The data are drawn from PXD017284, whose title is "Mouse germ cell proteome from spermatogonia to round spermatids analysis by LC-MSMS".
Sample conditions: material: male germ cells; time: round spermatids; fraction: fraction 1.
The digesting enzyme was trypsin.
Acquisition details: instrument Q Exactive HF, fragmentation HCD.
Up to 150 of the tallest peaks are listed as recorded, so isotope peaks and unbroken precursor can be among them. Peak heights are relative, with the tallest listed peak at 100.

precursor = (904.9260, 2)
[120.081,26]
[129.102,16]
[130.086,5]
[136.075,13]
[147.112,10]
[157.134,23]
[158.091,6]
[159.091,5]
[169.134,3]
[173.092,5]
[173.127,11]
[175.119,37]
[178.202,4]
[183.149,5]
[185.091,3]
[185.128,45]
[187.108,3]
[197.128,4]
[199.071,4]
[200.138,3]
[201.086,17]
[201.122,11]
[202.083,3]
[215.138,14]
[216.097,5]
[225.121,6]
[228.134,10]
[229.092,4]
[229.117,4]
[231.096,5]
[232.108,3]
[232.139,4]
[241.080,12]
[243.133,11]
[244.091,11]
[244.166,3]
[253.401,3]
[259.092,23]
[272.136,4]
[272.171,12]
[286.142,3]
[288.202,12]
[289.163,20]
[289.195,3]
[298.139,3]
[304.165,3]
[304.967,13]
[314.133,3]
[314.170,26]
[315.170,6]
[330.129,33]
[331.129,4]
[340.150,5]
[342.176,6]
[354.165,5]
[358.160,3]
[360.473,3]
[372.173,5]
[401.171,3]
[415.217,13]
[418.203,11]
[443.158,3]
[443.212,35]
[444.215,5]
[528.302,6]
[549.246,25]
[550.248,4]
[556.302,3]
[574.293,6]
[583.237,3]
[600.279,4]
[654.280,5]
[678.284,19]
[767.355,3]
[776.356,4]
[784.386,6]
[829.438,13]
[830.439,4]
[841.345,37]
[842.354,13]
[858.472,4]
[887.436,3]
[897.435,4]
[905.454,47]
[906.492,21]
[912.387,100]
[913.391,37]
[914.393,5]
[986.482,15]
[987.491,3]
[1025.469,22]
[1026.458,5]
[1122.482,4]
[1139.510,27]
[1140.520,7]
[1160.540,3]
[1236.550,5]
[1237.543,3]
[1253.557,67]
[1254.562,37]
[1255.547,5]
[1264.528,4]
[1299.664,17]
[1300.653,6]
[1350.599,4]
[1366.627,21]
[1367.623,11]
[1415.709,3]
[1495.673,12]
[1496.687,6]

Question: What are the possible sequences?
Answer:
* IAEEINNIAYEMENR, 99%

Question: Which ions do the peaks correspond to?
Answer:
- 136.075: immonium Y
- 157.134: a2
- 158.091: y1-NH3
- 173.092: int. AE-CO
- 175.119: y1
- 185.128: b2
- 200.138: int. IN-CO
- 201.086: int. AE
- 215.138: int. EI-CO
- 216.097: int. EN-CO
- 225.121: int. EI-H2O
- 228.134: int. IN
- 229.092: int. NN
- 231.096: int. EE-CO
- 241.080: int. EE-H2O
- 243.133: int. EI
- 244.091: int. EN
- 259.092: int. EE
- 272.136: y2-NH3
- 289.163: y2
- 314.170: b3
- 330.129: int. AEE
- 331.129: int. AEE iso1
- 342.176: int. INN
- 354.165: int. EEI-H2O
- 372.173: int. EEI
- 401.171: y3-NH3
- 415.217: a4
- 418.203: y3
- 443.212: b4
- 444.215: b4 iso1
- 528.302: a5
- 549.246: y4
- 550.248: y4 iso1
- 556.302: b5
- 678.284: y5
- 767.355: b7-NH3
- 784.386: b7
- 841.345: y6
- 842.354: y6 iso1
- 912.387: y7
- 913.391: y7 iso1
- 914.393: y7 iso2
- 1025.469: y8
- 1122.482: y9-NH3
- 1139.510: y9
- 1140.520: y9 iso1
- 1253.557: y10
- 1254.562: y10 iso1
- 1366.627: y11
- 1367.623: y11 iso1
- 1495.673: y12
- 1496.687: y12 iso1

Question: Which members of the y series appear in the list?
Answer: y1, y2, y3, y4, y5, y6, y7, y8, y9, y10, y11 and y12.